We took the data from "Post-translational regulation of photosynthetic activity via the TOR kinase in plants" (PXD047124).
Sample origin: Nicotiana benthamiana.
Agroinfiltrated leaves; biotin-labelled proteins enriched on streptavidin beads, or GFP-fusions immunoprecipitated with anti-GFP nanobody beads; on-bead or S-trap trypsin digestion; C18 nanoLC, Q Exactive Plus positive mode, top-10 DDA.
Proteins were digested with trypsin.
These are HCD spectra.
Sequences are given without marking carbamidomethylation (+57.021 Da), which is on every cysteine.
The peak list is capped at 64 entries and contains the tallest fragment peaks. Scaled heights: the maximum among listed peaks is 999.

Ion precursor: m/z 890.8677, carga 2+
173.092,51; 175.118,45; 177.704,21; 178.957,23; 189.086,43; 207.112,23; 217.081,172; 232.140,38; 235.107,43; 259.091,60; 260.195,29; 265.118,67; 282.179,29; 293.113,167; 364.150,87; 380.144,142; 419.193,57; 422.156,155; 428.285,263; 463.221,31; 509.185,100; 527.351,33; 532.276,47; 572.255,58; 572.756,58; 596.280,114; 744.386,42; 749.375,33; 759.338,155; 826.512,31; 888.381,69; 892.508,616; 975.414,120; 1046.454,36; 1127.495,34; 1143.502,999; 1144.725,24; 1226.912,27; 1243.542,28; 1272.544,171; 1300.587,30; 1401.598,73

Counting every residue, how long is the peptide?
Peptide length = 16 residues.

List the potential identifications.
SEYEEPASEYGSGYGR (confidence 0.99)

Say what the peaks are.
m/z 175.118: y1
m/z 232.140: y2
m/z 596.280: y6
m/z 759.338: y7
m/z 888.381: y8
m/z 975.414: y9
m/z 1046.454: y10
m/z 1143.502: y11
m/z 572.255: y11(2+)
m/z 1272.544: y12
m/z 1401.598: y13
m/z 217.081: b2
m/z 380.144: b3
m/z 509.185: b4
m/z 189.086: a2
m/z 259.091: int EE
m/z 265.118: int EY-CO
m/z 293.113: int EY
m/z 422.156: int EYE
m/z 572.756: y11(2+) isotope